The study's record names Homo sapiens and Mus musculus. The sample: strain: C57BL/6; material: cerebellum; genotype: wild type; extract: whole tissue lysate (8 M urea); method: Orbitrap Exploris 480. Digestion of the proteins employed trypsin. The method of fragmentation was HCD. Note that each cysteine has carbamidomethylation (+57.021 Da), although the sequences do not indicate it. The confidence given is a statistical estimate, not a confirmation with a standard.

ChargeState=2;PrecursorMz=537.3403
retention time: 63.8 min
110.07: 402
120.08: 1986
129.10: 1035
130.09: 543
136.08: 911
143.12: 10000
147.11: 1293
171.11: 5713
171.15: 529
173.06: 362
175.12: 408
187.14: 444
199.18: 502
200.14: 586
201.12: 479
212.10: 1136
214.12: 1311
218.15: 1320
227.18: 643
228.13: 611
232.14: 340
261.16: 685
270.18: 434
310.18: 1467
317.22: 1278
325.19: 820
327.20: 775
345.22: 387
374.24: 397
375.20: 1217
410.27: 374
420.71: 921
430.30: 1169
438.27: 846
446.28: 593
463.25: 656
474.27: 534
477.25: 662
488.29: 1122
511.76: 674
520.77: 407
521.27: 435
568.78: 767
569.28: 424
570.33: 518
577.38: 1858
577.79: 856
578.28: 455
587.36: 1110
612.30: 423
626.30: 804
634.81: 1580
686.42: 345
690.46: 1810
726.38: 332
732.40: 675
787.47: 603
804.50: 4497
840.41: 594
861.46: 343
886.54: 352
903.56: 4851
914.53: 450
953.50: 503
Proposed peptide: AVVNLFLVAK
Certainty: 70%
Alternatives: AVVNIFLVAK - 30%
Measured neutral mass: 1072.666 Da
Peaks accounted for under the best match: 143.12 a2, 171.11 b2, 903.56 y8, 804.50 y7, 120.08 imm F, 690.46 y6, 218.15 y2, 214.12 internal VN, 147.11 y1, 317.22 y3, 375.20 internal NLF, 430.30 y4, 488.29 internal NLFL, 129.10 y1-H2O, 327.20 internal VNL, 261.16 internal LF, 228.13 internal NL, 787.47 y7-NH3, 200.14 y2-H2O, 130.09 y1-NH3, 474.27 internal VNLF, 201.12 y2-NH3, 270.18 b3, 374.24 internal LFL, 886.54 y8-NH3
Further peaks fit a co-eluting peptide: PGGLLLGDEAPNFEANTTIGR, charge 4, m/z 536.28; its peaks: 175.12 y1, 212.10 b3, 232.14 y2, 325.19 b4, 345.22 y3, 438.27 b5, 732.40 y7